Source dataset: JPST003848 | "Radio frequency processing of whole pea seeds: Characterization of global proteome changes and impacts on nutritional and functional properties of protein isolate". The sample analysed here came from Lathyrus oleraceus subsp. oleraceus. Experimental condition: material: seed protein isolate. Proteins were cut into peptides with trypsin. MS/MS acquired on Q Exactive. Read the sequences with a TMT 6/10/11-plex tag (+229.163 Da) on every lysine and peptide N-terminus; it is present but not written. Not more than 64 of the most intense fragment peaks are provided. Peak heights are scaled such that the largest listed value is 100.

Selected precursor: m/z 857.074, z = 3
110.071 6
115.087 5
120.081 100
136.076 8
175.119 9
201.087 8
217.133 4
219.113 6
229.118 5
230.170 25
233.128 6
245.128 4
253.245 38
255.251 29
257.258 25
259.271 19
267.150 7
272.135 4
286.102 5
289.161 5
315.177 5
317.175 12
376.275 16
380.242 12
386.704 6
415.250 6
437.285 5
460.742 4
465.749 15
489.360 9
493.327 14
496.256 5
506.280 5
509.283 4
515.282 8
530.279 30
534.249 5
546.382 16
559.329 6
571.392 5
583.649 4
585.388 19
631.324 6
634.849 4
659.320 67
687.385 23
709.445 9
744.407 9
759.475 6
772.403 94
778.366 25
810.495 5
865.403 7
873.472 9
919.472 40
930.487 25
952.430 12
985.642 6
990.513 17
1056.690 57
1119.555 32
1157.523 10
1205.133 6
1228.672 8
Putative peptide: NADEIFAEFFGFSSPFGGMGGR
Match confidence: 0.99
PTMs: only the fixed ones
Theoretical neutral mass: 2568.1946 Da
Bond coverage: 13 of 21
Protein's organism: Pisum sativum
Order not shown by the fragments: N1-A2, F9-F12, P15-F16, G17-M19
Identified fragments: imm(F) = 120.08, y1 = 175.12, internal-AE = 201.09, internal-PF-CO = 217.13, internal-FA = 219.11, whole tag = 230.17, internal-PF = 245.13, y3-NH3 = 272.14, y3 = 289.16, b2 = 415.25, b3 = 530.28, y6 = 534.25, a4 = 631.32, b4 = 659.32, a5 = 744.41, b5 = 772.40, y8 = 778.37, y9 = 865.40, b6 = 919.47, y10 = 952.43, b7 = 990.51, b8 = 1119.56